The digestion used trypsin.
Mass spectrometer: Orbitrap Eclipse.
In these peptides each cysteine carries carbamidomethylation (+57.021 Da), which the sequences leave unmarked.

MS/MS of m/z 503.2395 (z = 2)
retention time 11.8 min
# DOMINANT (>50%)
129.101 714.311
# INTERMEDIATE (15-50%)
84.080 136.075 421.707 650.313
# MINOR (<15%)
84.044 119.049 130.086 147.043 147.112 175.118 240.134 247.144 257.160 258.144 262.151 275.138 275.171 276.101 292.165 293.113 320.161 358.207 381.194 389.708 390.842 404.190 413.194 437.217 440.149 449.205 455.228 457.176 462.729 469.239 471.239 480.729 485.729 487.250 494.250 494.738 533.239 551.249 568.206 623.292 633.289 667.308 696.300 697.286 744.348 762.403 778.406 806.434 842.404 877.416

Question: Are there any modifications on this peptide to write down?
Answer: Yes: oxidation on M5.

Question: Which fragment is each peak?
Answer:
  147.11 y1 +K
  275.17 y2 +Q
  551.25 y4 +EM(+15.99)
  714.31 y5 +Y
  842.40 y6 +K
  421.71 y6++
  292.17 b2 +YK
  455.23 b3 +Y
  129.10 y1-H2O
  130.09 y1-NH3
  257.16 y2-H2O
  258.14 y2-NH3
  358.21 y3-CH4SO
  487.25 y4-CH4SO
  533.24 y4-H2O
  650.31 y5-CH4SO
  696.30 y5-H2O
  697.29 y5-NH3
  778.41 y6-CH4SO
  389.71 y6-CH4SO++
  413.19 y6-NH3++
  275.14 b2-NH3
  437.22 b3-H2O
  667.31 b5-CH4SO
  471.24 precursor-CH4SO++
  276.10 int(M(+15.99)Q)
  293.11 int(YE)
  440.15 int(YEM(+15.99))
  568.21 int(YEM(+15.99)Q)
  84.04 immonium E-H2O
  84.08 immonium K-NH3
  136.08 immonium Y

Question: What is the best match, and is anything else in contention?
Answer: YKYEM(+15.99)QK 0.99

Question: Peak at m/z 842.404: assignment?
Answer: The m/z 842.404 peak is y6, meaning the last 6 residues (KYEMQK), charge 1+.

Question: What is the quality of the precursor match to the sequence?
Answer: Error +0.7 ppm vs. calculated m/z 503.2391.

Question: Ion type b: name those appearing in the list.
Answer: b2 and b3.

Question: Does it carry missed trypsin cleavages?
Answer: 1, on the C-terminal side of K2.